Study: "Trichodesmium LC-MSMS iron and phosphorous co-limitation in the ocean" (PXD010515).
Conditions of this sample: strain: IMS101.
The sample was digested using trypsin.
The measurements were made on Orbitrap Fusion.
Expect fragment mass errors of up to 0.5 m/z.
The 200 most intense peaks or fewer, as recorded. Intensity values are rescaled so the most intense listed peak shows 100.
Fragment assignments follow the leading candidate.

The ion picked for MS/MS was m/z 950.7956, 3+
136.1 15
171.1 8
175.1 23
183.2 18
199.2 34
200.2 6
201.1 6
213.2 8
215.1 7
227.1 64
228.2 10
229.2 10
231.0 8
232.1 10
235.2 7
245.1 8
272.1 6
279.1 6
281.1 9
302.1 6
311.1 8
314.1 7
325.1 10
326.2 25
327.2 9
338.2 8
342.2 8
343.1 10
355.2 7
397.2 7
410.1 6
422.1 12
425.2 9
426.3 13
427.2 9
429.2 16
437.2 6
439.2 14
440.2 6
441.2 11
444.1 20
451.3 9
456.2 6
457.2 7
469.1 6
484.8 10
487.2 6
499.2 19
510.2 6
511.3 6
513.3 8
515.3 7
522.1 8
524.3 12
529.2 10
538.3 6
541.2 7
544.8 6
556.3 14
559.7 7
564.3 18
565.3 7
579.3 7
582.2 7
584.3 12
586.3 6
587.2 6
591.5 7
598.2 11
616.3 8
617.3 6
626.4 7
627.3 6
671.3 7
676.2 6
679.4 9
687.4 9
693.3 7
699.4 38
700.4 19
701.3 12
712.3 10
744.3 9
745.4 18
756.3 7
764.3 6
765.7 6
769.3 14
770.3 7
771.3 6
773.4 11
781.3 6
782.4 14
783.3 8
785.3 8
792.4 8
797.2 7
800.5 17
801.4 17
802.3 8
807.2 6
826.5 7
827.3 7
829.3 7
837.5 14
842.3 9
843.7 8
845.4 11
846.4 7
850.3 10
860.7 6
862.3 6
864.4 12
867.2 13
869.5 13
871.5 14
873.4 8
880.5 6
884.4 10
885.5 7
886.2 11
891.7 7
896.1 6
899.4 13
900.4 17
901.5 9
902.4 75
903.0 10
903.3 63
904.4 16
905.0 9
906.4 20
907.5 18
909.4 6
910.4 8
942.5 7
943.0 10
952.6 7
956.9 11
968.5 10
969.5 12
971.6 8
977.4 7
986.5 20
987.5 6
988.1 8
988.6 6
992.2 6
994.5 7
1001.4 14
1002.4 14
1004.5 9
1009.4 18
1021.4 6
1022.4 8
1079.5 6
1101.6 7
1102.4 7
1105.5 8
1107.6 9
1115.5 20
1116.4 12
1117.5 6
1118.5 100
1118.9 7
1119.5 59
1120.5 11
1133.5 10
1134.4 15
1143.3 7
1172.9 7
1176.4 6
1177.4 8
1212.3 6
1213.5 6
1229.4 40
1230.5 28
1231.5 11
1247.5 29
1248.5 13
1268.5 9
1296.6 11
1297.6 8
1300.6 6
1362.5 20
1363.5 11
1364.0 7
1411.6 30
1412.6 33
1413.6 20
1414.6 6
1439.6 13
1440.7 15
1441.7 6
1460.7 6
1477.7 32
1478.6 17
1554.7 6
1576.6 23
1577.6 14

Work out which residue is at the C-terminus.
R = arginine.

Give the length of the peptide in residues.
Its length is 26 residues.

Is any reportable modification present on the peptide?
Nope.

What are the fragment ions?
y1 +R	175.1
y3 +FD	437.2
y4 +S	524.3
y5 +Y	687.4
y6 +G	744.3
y7 +T	845.4
y8 +G	902.4
y9 +V	1001.4
y10 +N	1115.5
y11 +N	1229.4
y13 +PI	1439.6
y14 +D	1554.7
y20^2	1134.4
y23^2 +GLV	1268.5
b6	584.3
b7 +D	699.4
b8 +T	800.5
b9 +V	899.4
b10 +S	986.5
b11 +F	1133.5
b12 +Y	1296.6
b13 +D	1411.6
y2-18	272.1
y7-18	827.3
y8-18	884.4
b8-18	782.4
b10-18	968.5
b10-17	969.5
a6	556.3
a9	871.5
immonium Y	136.1
b7 M+1	700.4
y7 M+1	846.4
y8-18 M+1	885.5
b10 M+1	987.5
y10 M+1	1116.4
y11 M+1	1230.5
b12 M+1	1297.6
b13 M+1	1412.6

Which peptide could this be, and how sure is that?
RTGGLVDTVSFYDPINNVGTGYSFDR
Confidence: very strong, 99%
Could also be: none found